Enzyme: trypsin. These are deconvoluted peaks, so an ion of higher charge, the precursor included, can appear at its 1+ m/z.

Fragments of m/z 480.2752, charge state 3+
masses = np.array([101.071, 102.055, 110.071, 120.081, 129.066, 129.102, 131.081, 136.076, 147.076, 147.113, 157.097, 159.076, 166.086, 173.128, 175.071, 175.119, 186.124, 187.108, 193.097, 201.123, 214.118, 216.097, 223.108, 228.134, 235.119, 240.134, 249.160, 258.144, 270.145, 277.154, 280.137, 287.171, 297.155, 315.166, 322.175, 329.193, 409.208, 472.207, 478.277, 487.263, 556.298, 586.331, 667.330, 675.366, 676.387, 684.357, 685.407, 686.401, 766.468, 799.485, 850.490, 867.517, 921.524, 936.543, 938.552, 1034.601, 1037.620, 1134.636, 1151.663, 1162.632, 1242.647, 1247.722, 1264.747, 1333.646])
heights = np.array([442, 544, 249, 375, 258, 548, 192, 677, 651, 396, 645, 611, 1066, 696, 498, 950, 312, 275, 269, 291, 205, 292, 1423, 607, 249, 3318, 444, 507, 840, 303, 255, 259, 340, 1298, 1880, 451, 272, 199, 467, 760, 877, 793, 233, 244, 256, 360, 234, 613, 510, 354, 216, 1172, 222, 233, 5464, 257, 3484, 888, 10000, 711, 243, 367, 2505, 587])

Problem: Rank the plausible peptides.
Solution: SSINVATGPARPIR (99%)

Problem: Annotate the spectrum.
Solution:
m/z 175.119: y1+
m/z 766.468: y7+
m/z 867.517: y8+
m/z 938.552: y9+
m/z 1037.620: y10+
m/z 1151.663: y11+
m/z 1264.747: y12+
m/z 676.387: y13++
m/z 175.071: b2+
m/z 850.490: y8-NH3+
m/z 921.524: y9-NH3+
m/z 1134.636: y11-NH3+
m/z 1247.722: y12-NH3+
m/z 270.145: b3-H2O+
m/z 147.076: a2+
m/z 131.081: internal TG-CO
m/z 159.076: internal TG
m/z 173.128: internal SI-CO
m/z 186.124: internal NV-CO
m/z 201.123: internal SI
m/z 214.118: internal NV
m/z 228.134: internal IN
m/z 297.155: internal SIN-H2O
m/z 315.166: internal SIN

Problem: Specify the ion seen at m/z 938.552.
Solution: m/z 938.552: y9+, the last 9 residues (ATGPARPIR), charge 1+.

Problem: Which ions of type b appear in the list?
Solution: b2.

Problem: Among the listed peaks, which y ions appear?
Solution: y1, y7, y8, y9, y10, y11, y12 and y13.